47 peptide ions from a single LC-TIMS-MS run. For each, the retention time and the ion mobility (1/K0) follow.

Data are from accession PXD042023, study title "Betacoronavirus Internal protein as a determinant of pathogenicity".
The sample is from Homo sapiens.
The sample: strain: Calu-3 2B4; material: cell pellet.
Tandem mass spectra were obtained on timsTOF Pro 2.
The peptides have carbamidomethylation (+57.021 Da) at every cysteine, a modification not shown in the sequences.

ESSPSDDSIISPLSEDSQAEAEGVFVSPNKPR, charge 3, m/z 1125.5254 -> 1/K0 1.237, RT 43.1 min
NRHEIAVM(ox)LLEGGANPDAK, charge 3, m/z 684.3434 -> 1/K0 0.865, RT 28.5 min
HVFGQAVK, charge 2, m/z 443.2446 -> 1/K0 0.780, RT 10.9 min
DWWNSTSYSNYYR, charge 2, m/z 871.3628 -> 1/K0 1.077, RT 42.2 min
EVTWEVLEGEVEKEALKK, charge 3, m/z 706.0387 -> 1/K0 0.926, RT 43.5 min
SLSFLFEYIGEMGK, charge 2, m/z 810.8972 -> 1/K0 1.048, RT 54.5 min
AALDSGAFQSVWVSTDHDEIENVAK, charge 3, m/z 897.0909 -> 1/K0 0.990, RT 43.8 min
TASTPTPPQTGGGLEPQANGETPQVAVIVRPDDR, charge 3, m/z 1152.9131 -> 1/K0 1.139, RT 38.1 min
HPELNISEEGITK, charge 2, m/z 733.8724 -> 1/K0 0.989, RT 26.5 min
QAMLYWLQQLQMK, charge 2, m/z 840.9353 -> 1/K0 1.090, RT 51.1 min
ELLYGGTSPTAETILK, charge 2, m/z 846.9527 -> 1/K0 1.173, RT 41.0 min
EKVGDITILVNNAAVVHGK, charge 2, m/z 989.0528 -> 1/K0 1.239, RT 36.6 min
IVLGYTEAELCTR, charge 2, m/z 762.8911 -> 1/K0 1.037, RT 37.4 min
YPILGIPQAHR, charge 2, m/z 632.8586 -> 1/K0 0.950, RT 31.9 min
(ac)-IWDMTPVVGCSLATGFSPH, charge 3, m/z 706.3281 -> 1/K0 0.959, RT 16.3 min
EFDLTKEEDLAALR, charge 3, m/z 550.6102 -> 1/K0 0.823, RT 40.4 min
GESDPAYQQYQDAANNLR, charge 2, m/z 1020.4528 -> 1/K0 1.138, RT 33.1 min
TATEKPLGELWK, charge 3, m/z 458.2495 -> 1/K0 0.775, RT 30.2 min
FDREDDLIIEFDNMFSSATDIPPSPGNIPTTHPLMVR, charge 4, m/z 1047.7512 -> 1/K0 1.068, RT 54.7 min
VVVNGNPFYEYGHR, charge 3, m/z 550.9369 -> 1/K0 0.827, RT 31.5 min
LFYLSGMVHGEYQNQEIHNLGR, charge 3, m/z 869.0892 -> 1/K0 1.093, RT 39.2 min
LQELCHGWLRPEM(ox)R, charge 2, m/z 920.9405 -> 1/K0 1.124, RT 37.0 min
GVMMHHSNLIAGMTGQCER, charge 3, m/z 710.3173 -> 1/K0 0.881, RT 26.0 min
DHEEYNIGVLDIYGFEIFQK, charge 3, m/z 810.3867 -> 1/K0 0.924, RT 53.8 min
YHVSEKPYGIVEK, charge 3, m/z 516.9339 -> 1/K0 0.834, RT 19.4 min
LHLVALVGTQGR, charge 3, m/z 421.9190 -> 1/K0 0.776, RT 31.4 min
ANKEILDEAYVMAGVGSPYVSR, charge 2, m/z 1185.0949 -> 1/K0 1.291, RT 42.9 min
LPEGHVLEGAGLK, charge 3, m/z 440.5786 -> 1/K0 0.729, RT 26.9 min
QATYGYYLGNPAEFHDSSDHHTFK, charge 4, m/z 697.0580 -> 1/K0 0.909, RT 31.5 min
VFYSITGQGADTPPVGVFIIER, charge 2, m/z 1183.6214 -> 1/K0 1.293, RT 51.0 min
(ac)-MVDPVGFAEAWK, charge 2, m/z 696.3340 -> 1/K0 0.977, RT 53.9 min
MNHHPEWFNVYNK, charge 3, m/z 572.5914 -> 1/K0 0.820, RT 25.8 min
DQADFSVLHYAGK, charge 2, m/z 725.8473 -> 1/K0 0.975, RT 34.1 min
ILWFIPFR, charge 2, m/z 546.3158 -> 1/K0 0.864, RT 53.4 min
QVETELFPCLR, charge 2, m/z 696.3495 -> 1/K0 0.978, RT 41.2 min
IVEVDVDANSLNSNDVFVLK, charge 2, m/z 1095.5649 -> 1/K0 1.219, RT 47.1 min
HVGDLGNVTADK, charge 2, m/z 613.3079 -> 1/K0 0.905, RT 16.9 min
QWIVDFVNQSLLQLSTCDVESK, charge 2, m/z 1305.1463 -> 1/K0 1.358, RT 56.5 min
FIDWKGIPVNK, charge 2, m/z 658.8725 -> 1/K0 0.999, RT 36.6 min
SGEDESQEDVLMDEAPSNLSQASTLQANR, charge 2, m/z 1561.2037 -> 1/K0 1.442, RT 41.2 min
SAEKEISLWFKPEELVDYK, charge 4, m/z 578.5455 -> 1/K0 0.829, RT 44.7 min
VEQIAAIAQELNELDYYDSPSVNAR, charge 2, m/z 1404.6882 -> 1/K0 1.377, RT 51.7 min
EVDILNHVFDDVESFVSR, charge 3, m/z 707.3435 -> 1/K0 0.891, RT 54.9 min
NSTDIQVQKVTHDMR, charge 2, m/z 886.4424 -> 1/K0 1.114, RT 34.6 min
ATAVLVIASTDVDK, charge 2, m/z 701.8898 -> 1/K0 1.051, RT 37.0 min
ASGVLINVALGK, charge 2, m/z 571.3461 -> 1/K0 0.890, RT 38.6 min
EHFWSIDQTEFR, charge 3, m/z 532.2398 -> 1/K0 0.784, RT 37.9 min